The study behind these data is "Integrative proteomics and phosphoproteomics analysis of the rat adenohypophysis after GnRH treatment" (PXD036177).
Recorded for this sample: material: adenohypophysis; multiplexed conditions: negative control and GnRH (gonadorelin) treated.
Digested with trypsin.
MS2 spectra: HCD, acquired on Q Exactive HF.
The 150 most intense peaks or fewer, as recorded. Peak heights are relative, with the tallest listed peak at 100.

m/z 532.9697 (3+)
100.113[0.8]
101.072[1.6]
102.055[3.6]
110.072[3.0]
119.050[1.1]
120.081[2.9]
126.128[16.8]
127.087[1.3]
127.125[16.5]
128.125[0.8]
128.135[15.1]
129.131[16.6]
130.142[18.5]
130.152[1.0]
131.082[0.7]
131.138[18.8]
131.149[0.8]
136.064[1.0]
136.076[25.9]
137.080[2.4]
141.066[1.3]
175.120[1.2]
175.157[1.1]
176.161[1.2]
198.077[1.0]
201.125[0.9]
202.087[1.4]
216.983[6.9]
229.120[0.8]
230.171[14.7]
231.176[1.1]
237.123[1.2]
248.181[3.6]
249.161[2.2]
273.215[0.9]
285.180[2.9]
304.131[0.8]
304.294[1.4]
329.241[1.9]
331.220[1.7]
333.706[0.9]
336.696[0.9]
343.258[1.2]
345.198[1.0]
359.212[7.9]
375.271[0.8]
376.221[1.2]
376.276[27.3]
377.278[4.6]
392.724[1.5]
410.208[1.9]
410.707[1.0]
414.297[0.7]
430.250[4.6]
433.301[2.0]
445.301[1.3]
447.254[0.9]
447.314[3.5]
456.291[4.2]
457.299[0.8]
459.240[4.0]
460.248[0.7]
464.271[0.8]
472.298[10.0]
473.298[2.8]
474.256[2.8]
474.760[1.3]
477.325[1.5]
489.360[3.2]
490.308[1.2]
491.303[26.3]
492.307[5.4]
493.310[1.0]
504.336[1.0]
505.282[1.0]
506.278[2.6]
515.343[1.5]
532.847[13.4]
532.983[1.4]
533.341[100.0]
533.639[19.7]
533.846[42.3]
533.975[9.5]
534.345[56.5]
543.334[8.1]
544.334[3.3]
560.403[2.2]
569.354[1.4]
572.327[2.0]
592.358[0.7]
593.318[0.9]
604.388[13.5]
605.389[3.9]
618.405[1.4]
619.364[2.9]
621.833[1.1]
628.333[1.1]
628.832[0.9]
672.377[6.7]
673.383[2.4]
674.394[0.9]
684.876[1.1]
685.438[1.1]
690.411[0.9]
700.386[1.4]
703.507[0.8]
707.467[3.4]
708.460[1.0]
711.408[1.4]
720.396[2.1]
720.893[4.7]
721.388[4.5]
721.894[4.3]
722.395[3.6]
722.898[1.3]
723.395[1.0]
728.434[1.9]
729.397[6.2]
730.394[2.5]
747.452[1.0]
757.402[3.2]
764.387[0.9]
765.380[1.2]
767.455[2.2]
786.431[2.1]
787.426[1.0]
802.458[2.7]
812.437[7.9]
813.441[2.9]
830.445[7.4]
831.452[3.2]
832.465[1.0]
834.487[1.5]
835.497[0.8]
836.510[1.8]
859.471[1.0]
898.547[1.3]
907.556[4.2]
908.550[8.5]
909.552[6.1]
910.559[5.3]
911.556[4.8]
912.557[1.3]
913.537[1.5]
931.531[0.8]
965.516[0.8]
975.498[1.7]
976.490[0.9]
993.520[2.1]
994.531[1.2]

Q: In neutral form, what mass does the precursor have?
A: A neutral mass of 1595.887 Da follows from (m/z − 1.00728) × 3.

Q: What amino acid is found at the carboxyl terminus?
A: Lysine (K).

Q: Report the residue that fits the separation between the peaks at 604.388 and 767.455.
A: With a residue mass of 163.063, tyrosine (Y) matches the gap of 163.067.

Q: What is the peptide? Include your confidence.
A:
- (+229.16)-EAIEGTYIDK(+229.16) - 0.99

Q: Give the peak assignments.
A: [(102.06, "immonium E"), (126.13, "reporter ion"), (127.13, "reporter ion"), (128.13, "reporter ion"), (128.14, "reporter ion"), (129.13, "reporter ion"), (130.14, "reporter ion"), (131.14, "reporter ion"), (131.15, "reporter ion"), (136.08, "immonium Y"), (137.08, "immonium Y+i"), (201.13, "internal-ID-28"), (229.12, "internal-ID"), (230.17, "tag ion"), (231.18, "tag ion+i"), (331.22, "a1"), (359.21, "b1"), (376.28, "y1"), (377.28, "y1+i"), (430.25, "b2"), (491.30, "y2"), (492.31, "y2+i"), (493.31, "y2+2i"), (515.34, "a3"), (543.33, "b3"), (544.33, "b3+i"), (604.39, "y3"), (605.39, "y3+i"), (672.38, "b4"), (673.38, "b4+i"), (729.40, "b5"), (730.39, "b5+i"), (767.46, "y4"), (812.44, "b6-18"), (813.44, "b6-18+i"), (830.45, "b6"), (831.45, "b6+i"), (975.50, "b7-18")]

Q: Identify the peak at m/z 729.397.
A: At m/z 729.397: b5, corresponding to the first 5 residues (EAIEG), charge 1+.

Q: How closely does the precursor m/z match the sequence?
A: Calculated m/z: 532.9677; error: +3.8 ppm.

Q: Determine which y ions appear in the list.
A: y1, y2, y3 and y4.

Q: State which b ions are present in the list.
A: b1, b2, b3, b4, b5 and b6.